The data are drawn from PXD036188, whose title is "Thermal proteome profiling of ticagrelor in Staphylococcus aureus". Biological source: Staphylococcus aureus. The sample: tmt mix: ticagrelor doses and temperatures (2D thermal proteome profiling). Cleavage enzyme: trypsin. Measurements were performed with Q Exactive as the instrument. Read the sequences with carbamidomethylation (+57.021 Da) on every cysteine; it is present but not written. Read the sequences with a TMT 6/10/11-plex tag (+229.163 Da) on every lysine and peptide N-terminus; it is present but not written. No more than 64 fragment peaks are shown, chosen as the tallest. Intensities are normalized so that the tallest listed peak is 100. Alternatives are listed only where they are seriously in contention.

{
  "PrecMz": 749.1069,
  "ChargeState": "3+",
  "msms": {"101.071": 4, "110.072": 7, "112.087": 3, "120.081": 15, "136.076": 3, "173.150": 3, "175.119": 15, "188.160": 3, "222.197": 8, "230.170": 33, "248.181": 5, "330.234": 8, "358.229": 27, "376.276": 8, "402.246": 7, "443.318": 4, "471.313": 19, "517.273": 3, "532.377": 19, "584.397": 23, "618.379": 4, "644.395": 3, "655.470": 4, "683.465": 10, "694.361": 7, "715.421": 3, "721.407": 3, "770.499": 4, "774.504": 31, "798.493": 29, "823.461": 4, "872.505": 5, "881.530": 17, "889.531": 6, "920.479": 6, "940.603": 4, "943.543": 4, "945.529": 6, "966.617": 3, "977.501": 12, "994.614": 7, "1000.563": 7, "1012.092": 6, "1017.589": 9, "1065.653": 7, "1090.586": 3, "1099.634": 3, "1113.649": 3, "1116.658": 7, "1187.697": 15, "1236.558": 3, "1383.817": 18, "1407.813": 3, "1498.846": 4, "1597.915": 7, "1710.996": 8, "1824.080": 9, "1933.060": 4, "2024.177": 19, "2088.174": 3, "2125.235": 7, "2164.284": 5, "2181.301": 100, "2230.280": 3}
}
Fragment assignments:
- 101.071: immonium Q
- 112.087: immonium R-NH3
- 175.119: y1+
- 230.170: tag ion
- 330.234: a1+
- 358.229: b1+
- 443.318: a2+
- 471.313: b2+
- 532.377: y2+
- 584.397: b3+
- 644.395: y3-NH3+
- 655.470: a4+
- 683.465: b4+
- 715.421: internal-DLEK
- 770.499: a5+
- 774.504: y4+
- 798.493: b5+
- 872.505: y5-NH3+
- 881.530: b6-CH4SO+
- 889.531: y5+
- 945.529: b6+
- 994.614: b7-CH4SO+
- 1000.563: y6-NH3+
- 1017.589: y6+
- 1065.653: b8-CH4SO+
- 1099.634: y7-NH3+
- 1116.658: y7+
- 1187.697: y8+
- 1383.817: y10-CH4SO+
- 1407.813: b11-CH4SO+
- 1498.846: y11-CH4SO+
- 1597.915: y12-CH4SO+
- 1710.996: y13-CH4SO+
- 1824.080: y14-CH4SO+
Matches: {"QLLVDM(+15.99)IAVQDLEKR": "confident"}
Modifications: oxidation on M6
Chemical formula: C93[13C]8H175N23[15N]2O29S
Theoretical neutral mass: 2244.2917 Da
Precursor mass error: +3.2 ppm
Matched intensity: 59%
Cleavages seen: 13 of 14
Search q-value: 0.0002
Protein match: 3-hexulose-6-phosphate synthase (SAV0570, Q99W39)
Residues: 105-119
Protein's organism: Staphylococcus aureus
Measured neutral mass: 2244.299 Da